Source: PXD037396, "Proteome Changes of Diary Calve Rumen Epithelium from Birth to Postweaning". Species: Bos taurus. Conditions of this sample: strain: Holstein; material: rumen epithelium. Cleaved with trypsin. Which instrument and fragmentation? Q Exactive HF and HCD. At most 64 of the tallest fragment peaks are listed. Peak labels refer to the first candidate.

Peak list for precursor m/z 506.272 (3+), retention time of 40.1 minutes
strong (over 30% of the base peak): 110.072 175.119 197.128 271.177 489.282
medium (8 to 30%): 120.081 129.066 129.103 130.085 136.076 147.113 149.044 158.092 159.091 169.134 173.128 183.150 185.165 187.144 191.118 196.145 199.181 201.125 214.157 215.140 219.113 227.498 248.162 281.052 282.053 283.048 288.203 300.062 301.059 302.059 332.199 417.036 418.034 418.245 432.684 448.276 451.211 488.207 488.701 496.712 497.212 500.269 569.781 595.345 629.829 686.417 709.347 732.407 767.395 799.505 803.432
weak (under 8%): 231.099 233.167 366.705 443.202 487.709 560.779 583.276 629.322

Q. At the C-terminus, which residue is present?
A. The residue is lysine (K).

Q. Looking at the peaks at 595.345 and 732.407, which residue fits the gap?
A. Gap: 137.062 | Match: histidine (H) | Residue mass: 137.059

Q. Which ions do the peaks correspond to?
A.
y1 +K	147.113
y2 +T	248.162
y4 +SL	448.276
y5 +F	595.345
y6 +H	732.407
y6 2+	366.705
y1-H2O	129.103
y1-NH3	130.085
y11-H2O 2+	629.322
b5-H2O	583.276
b7-H2O	767.395
b10-H2O 2+	569.781
a2	214.157
prec-H2O 3+	500.269
AHFS internal	443.202
Imm-H	110.072
Imm-F	120.081
y11-H2O 2+ isotope	629.829

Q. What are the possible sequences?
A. QIEETLAHFSLTK
Confidence: 0.99

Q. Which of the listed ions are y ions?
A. y1, y2, y4, y5 and y6.

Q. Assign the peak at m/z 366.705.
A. m/z 366.705: y6 2+, the last 6 residues (HFSLTK), charge 2+.

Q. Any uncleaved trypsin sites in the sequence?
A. No missed sites.

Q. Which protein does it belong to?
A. hexokinase (HK1, A0A3Q1M0F0), residues 547 to 559.